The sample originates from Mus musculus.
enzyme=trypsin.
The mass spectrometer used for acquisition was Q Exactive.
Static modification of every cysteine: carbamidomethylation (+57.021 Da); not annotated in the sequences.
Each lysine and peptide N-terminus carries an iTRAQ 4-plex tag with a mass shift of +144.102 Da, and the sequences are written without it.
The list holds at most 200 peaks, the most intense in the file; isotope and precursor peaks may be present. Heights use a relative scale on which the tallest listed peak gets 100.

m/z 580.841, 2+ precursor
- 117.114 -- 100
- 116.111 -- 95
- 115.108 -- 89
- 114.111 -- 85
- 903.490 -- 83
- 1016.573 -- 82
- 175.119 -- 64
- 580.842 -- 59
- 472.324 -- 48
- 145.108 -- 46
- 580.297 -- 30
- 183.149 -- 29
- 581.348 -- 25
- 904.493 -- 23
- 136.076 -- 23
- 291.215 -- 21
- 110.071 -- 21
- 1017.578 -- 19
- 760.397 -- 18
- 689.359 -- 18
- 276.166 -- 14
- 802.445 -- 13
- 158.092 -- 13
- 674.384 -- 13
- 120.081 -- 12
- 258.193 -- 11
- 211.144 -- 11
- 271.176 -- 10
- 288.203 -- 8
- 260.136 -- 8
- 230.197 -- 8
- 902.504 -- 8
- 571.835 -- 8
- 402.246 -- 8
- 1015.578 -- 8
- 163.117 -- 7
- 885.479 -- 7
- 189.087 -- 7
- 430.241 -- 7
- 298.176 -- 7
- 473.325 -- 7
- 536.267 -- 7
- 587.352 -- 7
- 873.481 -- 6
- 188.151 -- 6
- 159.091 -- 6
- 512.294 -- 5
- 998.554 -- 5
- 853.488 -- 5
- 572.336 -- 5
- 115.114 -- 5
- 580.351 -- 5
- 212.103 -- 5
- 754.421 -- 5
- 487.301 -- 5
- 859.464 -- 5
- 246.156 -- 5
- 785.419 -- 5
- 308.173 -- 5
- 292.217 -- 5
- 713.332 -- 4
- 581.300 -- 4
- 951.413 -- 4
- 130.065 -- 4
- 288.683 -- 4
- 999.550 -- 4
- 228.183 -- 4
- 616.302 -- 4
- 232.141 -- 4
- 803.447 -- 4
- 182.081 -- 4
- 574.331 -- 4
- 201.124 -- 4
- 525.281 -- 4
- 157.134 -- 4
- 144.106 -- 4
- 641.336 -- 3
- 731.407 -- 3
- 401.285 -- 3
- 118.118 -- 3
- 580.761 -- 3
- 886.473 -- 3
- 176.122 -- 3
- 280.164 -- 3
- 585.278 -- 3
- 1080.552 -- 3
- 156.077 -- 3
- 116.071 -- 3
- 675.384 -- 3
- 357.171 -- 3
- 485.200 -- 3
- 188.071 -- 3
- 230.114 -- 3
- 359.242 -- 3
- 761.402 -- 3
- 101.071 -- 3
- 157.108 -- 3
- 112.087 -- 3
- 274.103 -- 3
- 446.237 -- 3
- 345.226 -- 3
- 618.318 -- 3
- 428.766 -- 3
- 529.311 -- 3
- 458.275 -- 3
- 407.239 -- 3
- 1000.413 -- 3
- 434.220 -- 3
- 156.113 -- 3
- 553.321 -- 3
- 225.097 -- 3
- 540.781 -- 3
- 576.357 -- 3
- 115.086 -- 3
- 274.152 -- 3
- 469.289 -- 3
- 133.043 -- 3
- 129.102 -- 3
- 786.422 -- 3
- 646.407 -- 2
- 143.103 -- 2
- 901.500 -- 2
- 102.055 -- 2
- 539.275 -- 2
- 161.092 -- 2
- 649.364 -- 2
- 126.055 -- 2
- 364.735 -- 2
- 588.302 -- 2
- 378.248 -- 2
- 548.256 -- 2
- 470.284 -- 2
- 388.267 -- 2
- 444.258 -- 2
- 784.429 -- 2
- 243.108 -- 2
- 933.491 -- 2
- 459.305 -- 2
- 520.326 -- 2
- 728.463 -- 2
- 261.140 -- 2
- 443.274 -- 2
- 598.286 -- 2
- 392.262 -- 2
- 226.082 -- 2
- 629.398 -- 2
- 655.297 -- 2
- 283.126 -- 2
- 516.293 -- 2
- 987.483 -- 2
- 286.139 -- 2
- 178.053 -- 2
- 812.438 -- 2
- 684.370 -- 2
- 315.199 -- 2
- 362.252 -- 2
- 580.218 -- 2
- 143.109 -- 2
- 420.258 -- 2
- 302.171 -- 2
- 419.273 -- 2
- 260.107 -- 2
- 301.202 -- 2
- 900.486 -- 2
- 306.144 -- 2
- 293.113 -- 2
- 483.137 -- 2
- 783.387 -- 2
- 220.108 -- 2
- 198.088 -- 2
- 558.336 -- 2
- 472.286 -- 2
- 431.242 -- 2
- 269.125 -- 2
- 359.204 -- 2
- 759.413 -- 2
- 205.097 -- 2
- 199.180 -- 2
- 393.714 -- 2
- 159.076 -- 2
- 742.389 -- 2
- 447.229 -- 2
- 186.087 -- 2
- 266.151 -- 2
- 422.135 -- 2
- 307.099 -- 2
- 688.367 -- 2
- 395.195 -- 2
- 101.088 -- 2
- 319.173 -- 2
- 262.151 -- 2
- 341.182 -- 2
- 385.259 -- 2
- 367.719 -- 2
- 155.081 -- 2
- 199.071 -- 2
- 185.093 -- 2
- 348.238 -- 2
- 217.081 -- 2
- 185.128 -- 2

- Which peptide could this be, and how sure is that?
  ITQSN(deam)AILR (confident)

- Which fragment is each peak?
  immonium Q at 101.071; immonium R-17 at 112.087; reporter at 114.111; reporter at 115.108; reporter at 115.114; reporter at 116.111; reporter at 117.114; reporter M+1 at 118.118; tag ion at 145.108; y1-18 at 157.108; internal AI-28 at 157.134; y1-17 at 158.092; y1 at 175.119; y1 M+1 at 176.122; internal AI at 185.128; internal TQ-18 at 212.103; internal TQ at 230.114; a1 at 230.197; b1 at 258.193; y2-17 at 271.176; internal SN(deam)A at 274.103; y2 at 288.203; b2 at 359.242; y3 at 401.285; a3 at 459.305; b3-18 at 469.289; y4 at 472.324; y4 M+1 at 473.325; b3 at 487.301; precursor-18^2 at 571.835; precursor-18^2 M+1 at 572.336; b4 at 574.331; precursor^2 at 580.842; precursor^2 M+1 at 581.348; y5 at 587.352; y6 at 674.384; y6 M+1 at 675.384; b5 at 689.359; b6-18 at 742.389; b6 at 760.397; b6 M+1 at 761.402; y7-18 at 784.429; y7-17 at 785.419; y7-17 M+1 at 786.422; y7 at 802.445; y7 M+1 at 803.447; b7 at 873.481; y8-18 at 885.479; y8 at 903.490; y8 M+1 at 904.493

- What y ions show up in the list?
  y1, y2, y3, y4, y5, y6, y7 and y8.

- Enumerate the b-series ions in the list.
  b1, b2, b3, b4, b5, b6 and b7.

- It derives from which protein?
  Glutathione S-transferase Mu 4 (Gstm4, Q8R5I6), residues 70 to 78 (other genes whose proteins hold it: 4).